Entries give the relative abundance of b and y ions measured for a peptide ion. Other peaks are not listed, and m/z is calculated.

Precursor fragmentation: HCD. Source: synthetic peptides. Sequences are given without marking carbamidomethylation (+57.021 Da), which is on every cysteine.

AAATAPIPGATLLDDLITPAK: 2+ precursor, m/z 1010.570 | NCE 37
143.081 63 b2
147.113 18 y1
214.119 48 b3
218.150 11 y2
315.166 64 b4
315.203 100 y3
386.203 30 b5
416.250 54 y4
483.256 19 b6
529.334 13 y5
642.419 24 y6
712.903 17 y14(2+)
757.445 25 y7
872.472 21 y8
985.556 34 y9
1098.641 13 y10
1199.688 12 y11
1327.747 15 y13
1424.800 53 y14
1634.936 19 y16

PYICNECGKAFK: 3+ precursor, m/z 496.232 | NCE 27
147.113 21 y1
261.123 49 b2
294.181 11 y2
355.686 12 y6(2+)
365.218 18 y3
374.207 12 b3
420.208 3 y7(2+)
477.229 7 y8(2+)
493.313 2 y4
534.238 13 b4
550.335 26 y5
557.244 59 y9(2+)
597.258 10 b10(2+)
613.786 100 y10(2+)
648.281 11 b5
670.792 4 b11(2+)
695.318 78 y11(2+)
710.365 31 y6
777.324 10 b6
839.408 9 y7
953.451 22 y8
1113.482 16 y9

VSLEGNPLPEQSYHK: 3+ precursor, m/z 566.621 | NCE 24
147.113 1 y1
187.108 22 b2
284.172 2 y2
300.192 2 b3
331.666 1 y5(2+)
396.188 1 y6(2+)
429.234 4 b4
444.714 20 y7(2+)
447.235 1 y3
486.256 1 b5
534.267 2 y4
549.783 14 y9(2+)
600.299 36 b6
606.804 4 y10(2+)
635.315 23 y11(2+)
662.326 3 y5
697.352 15 b7
699.836 28 y12(2+)
756.378 54 y13(2+)
776.376 1 b14(2+)
791.368 7 y6
799.894 45 y14(2+)
810.436 2 b8
888.421 100 y7
1001.505 1 y8
1098.558 9 y9
1212.601 1 y10
1269.622 1 y11

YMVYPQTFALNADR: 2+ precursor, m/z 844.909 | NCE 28
175.119 16 y1
295.111 56 b2
361.183 2 y3
394.180 36 b3
475.226 2 y4
518.265 9 y9(2+)
566.791 30 y10(2+)
588.310 3 y5
648.323 19 y11(2+)
659.347 11 y6
806.416 7 y7
907.463 14 y8
1035.522 4 y9
1132.575 100 y10
1295.638 23 y11
1394.706 8 y12

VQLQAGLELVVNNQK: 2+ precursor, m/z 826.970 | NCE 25
147.113 5 y1
228.134 93 b2
275.171 3 y2
341.218 34 b3
389.214 11 y3
469.277 21 b4
503.257 46 y4
540.314 27 b5
597.336 8 b6
602.326 51 y5
656.865 9 y12(2+)
701.394 30 y6
710.420 13 b7
713.407 42 y13(2+)
777.436 11 y14(2+)
814.478 35 y7
839.462 15 b8
943.521 58 y8
952.546 15 b9
1051.615 18 b10
1056.605 21 y9
1113.626 100 y10
1150.683 7 b11
1184.663 87 y11
1312.722 50 y12
1425.806 54 y13

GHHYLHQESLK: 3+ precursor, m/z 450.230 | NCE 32
147.113 53 y1
195.088 100 b2
260.197 5 y2
332.147 18 b3
347.229 21 y3
371.198 21 y6(2+)
373.180 5 b6(2+)
437.209 14 b7(2+)
476.271 11 y4
495.210 21 b4
501.731 18 b8(2+)
509.272 4 y8(2+)
545.247 27 b9(2+)
577.801 36 y9(2+)
604.330 18 y5
608.294 17 b5
741.389 21 y6
745.353 4 b6
854.473 14 y7
1017.536 7 y8

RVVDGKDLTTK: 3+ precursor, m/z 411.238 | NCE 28
147.113 31 y1
175.108 1 y3(2+)
248.160 18 y2
256.177 20 b2
328.198 1 b6(2+)
349.208 17 y3
353.211 8 y6(2+)
355.245 32 b3
381.721 76 y7(2+)
385.711 28 b7(2+)
439.235 18 y8(2+)
442.253 12 b8(2+)
462.292 19 y4
470.272 100 b4
492.777 6 b9(2+)
527.294 40 b5
543.301 8 b10(2+)
577.319 64 y5
655.389 6 b6
705.414 3 y6
762.436 5 y7
770.416 7 b7
877.463 8 y8
883.500 2 b8

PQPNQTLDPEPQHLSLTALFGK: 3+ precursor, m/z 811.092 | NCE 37
147.113 21 y1
204.134 50 y2
226.119 100 b2
268.166 5 y5(2+)
351.203 56 y3
437.214 4 b4
464.287 17 y4
535.324 11 y5
543.819 7 y10(2+)
565.273 5 b5
636.372 10 y6
656.375 25 y12(2+)
666.321 3 b6
749.456 5 y7
769.422 11 y14(2+)
836.488 23 y8
883.478 3 y16(2+)
894.432 9 b8
949.572 12 y9
991.484 3 b9
1086.631 10 y10
1120.527 4 b10
1311.742 30 y12
1537.837 11 y14

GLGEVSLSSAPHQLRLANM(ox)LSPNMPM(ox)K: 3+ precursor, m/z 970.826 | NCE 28
147.113 20 y1
171.113 26 b2
228.134 27 b3
357.177 55 b4
391.201 100 y3
456.245 24 b5
522.241 23 y4
543.277 14 b6
733.337 39 y6
820.369 19 y7
824.423 13 y14(2+)
888.452 15 y15(2+)
933.453 14 y8
1005.508 88 y17(2+)
1041.026 28 y18(2+)
1046.054 31 b20(2+)
1084.542 27 y19(2+)
1128.058 83 y20(2+)
1184.600 16 y21(2+)
1195.118 31 b23(2+)
1228.116 67 y22(2+)
1260.639 20 b24(2+)
1265.569 20 y11
1277.651 33 y23(2+)
1370.683 16 y25(2+)

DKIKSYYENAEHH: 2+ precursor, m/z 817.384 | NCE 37
156.077 100 y1
244.129 57 b2
293.136 27 y2
357.213 42 b3
422.178 6 y3
485.308 4 b4
493.215 5 y4
572.340 3 b5
607.258 10 y5
639.281 4 y10(2+)
695.823 2 y11(2+)
735.404 2 b6
736.301 7 y6
739.849 2 b12(2+)
899.364 10 y7
1062.427 8 y8
1149.460 17 y9
1277.555 8 y10
1341.632 3 b11